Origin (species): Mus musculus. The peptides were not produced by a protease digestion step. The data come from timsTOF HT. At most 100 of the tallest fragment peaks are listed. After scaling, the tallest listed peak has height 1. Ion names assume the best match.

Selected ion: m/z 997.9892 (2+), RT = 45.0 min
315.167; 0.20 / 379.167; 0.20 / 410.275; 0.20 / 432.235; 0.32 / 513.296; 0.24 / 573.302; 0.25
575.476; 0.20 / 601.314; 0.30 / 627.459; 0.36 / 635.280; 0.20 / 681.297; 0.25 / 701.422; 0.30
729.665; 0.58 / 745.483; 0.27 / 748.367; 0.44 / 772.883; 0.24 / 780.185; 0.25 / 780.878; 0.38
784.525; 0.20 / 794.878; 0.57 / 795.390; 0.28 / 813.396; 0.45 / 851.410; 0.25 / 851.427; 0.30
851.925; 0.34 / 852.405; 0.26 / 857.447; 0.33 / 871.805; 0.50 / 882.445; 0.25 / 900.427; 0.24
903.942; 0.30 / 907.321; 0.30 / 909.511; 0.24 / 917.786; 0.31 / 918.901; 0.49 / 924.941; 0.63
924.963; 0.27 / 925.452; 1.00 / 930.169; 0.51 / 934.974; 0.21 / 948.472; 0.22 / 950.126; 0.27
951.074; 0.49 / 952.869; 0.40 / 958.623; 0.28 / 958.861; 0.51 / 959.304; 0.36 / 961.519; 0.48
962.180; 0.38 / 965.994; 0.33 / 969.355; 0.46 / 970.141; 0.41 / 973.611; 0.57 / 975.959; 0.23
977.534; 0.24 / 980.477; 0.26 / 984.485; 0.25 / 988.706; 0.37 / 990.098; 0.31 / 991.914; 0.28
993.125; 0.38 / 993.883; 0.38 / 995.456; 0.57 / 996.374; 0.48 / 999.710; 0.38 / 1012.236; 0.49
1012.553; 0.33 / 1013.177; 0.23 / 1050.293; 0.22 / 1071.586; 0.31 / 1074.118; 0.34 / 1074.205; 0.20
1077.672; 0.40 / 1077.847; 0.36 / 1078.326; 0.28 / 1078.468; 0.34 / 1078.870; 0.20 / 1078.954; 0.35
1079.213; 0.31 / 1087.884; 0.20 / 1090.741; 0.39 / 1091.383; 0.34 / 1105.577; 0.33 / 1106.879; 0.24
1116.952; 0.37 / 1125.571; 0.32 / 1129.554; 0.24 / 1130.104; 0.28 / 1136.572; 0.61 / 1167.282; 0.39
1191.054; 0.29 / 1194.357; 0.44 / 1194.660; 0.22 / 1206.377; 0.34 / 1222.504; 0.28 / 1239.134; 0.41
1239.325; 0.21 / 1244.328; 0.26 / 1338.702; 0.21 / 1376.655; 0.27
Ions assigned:
- b16++, 924.941
- b14++, 794.878
- y7, 813.396
- b6, 748.367
- y15++, 851.925
- y5, 601.314
- y7-H2O, 795.390
- b12-H2O, 1376.655
- b15++, 851.410
- y8, 900.427
- y10-NH3, 1129.554
- b8, 948.472
- b5, 635.280
Potential peptides:
1. [Acetyl]-SYDRAITVFSPDGHLFQ [fairly confident]
Monoisotopic mass: 1993.9534 Da
Precursor mass error: +5.2 ppm
Intensity explained: 13%
Bonds covered: 10 of 16
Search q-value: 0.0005
Stretches of unproven order: S1-Y2, D3-A5, T7-V8, P11-D12, G13-H14